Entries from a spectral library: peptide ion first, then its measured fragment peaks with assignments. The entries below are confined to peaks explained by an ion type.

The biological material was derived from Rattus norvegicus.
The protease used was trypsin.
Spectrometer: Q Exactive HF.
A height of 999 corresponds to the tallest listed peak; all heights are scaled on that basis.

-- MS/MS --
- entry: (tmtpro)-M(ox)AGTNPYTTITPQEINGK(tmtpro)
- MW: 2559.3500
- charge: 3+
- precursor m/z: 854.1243
# m/z (Th)	rel. int.	Annotation
215.139	40	internal-TI
226.119	95	internal-PQ
233.128	107	internal-PY-28
261.123	44	internal-PY
305.214	39	cleaved tag
355.161	122	internal-PQE
451.320	86	y1
452.249	50	b1
456.208	43	internal-TPQE
468.245	39	internal-PQEI
508.341	186	y2
523.286	38	b2
580.308	67	b3
622.384	309	y3
681.356	92	b4
731.401	169	b5-64
735.468	174	y4
777.388	150	b5-18
795.398	999	b5
864.511	134	y5
892.451	162	b6
975.546	38	y6-17
1027.520	109	a7
1055.514	133	b7
1072.598	89	y7-17
1089.622	608	y7
1138.549	57	b8-18
1156.561	97	b8
1190.670	206	y8
1239.598	182	b9-18
1257.608	38	b9
1352.685	48	b10-18
1471.741	38	b11
Probability: 99%

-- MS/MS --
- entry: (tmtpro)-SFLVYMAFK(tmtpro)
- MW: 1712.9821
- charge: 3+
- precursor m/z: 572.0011
# m/z (Th)	rel. int.	Annotation
120.081	215	Imm-F
136.076	754	Imm-Y
191.118	31	internal-AF-28
219.113	53	internal-AF
267.116	79	internal-YM-28
295.112	36	internal-YM
305.215	48	cleaved tag
392.247	55	b1
451.320	371	y1
511.320	25	a2
539.315	221	b2
598.388	430	y2
624.404	71	a3
652.399	690	b3
669.426	321	y3
723.473	67	a4
751.468	999	b4
800.466	90	y4
886.536	43	a5
914.531	319	b5
963.530	24	y5
Probability: 99%